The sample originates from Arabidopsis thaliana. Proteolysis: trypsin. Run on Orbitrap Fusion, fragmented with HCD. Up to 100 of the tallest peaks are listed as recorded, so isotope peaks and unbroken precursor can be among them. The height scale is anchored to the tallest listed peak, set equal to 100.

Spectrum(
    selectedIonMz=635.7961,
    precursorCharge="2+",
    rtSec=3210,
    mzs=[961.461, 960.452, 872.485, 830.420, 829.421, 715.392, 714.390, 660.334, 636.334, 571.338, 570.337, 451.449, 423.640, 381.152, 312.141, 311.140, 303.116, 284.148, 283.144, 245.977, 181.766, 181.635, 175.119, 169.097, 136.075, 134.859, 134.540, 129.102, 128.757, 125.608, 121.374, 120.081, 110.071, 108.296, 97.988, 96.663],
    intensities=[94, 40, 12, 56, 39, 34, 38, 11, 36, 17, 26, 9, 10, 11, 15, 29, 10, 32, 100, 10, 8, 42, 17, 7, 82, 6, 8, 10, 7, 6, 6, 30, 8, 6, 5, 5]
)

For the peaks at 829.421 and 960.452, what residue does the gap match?
Peak-to-peak difference 131.031; matches methionine (M), residue mass 131.040.

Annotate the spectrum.
y1 +R	175.119
y5	570.337
y7 +GS	714.390
y8 +D	829.421
y9 +M	960.452
b2 +YF	311.140
a2	283.144
immonium F	120.081
immonium Y	136.075
a2 13C	284.148
y5 13C	571.338
y7 13C	715.392

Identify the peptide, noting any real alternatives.
1) YFMDGSPQAVR | 99%